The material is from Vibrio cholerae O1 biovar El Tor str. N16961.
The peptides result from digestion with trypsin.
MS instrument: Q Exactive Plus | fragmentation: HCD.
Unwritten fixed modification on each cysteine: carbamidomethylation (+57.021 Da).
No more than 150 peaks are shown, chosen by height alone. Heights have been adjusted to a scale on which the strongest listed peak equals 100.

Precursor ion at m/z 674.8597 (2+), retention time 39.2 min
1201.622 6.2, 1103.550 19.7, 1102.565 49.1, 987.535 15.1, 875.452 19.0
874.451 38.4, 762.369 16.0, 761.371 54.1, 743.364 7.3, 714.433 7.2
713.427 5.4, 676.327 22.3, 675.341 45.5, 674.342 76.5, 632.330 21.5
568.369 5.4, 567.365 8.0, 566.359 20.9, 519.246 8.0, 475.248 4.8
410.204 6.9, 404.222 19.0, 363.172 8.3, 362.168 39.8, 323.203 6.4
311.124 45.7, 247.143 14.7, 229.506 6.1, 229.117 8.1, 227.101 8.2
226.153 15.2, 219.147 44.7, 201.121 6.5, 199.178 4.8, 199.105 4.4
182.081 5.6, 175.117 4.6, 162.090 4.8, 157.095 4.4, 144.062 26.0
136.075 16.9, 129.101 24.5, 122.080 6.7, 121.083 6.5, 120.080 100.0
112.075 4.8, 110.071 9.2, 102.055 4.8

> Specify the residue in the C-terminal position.
Arginine (R).

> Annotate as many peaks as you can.
120.080 (imm. F), 761.371 (y7), 1102.565 (y10), 219.147 (a2), 362.168 (b3), 874.451 (y8), 632.330 (y6), 875.452 (y8 M+1), 404.222 (y4), 762.369 (y7 M+1), 987.535 (y9), 247.143 (b2), 363.172 (b3 M+1), 229.117 (int DL), 519.246 (y5), 743.364 (y7-18), 121.083 (imm. F M+1), 201.121 (int DL-28), 1201.622 (y11), 475.248 (b4), 102.055 (imm. E), 175.117 (y1)

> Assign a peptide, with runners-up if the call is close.
* FVDLLEIDAASR, near certain